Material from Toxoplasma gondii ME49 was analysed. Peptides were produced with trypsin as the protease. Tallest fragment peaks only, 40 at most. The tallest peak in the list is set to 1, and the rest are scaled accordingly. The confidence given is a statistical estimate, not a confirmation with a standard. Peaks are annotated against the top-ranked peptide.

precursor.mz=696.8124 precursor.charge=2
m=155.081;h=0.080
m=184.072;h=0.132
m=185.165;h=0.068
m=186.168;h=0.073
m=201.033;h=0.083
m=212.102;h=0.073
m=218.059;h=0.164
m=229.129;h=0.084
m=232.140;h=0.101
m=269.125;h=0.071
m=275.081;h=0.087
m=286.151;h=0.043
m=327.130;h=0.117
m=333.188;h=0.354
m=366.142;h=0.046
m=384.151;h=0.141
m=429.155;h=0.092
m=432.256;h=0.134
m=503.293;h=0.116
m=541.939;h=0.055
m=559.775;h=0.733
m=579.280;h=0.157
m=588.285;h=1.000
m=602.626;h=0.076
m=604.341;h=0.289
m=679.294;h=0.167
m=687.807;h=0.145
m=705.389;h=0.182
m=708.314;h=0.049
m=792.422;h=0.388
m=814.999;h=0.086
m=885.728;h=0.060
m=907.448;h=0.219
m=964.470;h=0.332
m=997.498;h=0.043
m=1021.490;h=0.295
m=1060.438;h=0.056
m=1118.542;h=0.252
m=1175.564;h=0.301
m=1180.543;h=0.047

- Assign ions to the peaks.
  232.140	y2 +GR
333.188	y3 +T
432.256	y4 +V
503.293	y5 +A
604.341	y6 +T
705.389	y7 +T
792.422	y8 +S
907.448	y9 +D
964.470	y10 +G
1021.490	y11 +G
1118.542	y12 +P
559.775	y12^2
1175.564	y13 +G
588.285	y13^2
218.059	b2 +GC(cam)
275.081	b3 +G
429.155	b5 +PG
1060.438	b12
579.280	y13-H2O^2
687.807	precursor-H2O^2
155.081	internal GP
212.102	internal GPG
269.125	internal GPGG
327.130	internal PGGD

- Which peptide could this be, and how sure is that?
  1) GC(cam)GPGGDSTTAVTGR: 0.99

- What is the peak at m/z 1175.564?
  The identity of the m/z 1175.564 peak is y13: the last 13 residues (GPGGDSTTAVTGR), charge 1+.

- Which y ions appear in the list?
  y2, y3, y4, y5, y6, y7, y8, y9, y10, y11, y12 and y13.

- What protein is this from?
  Uncharacterized protein (TGME49_209500, S8GKG9), residues 729 to 743.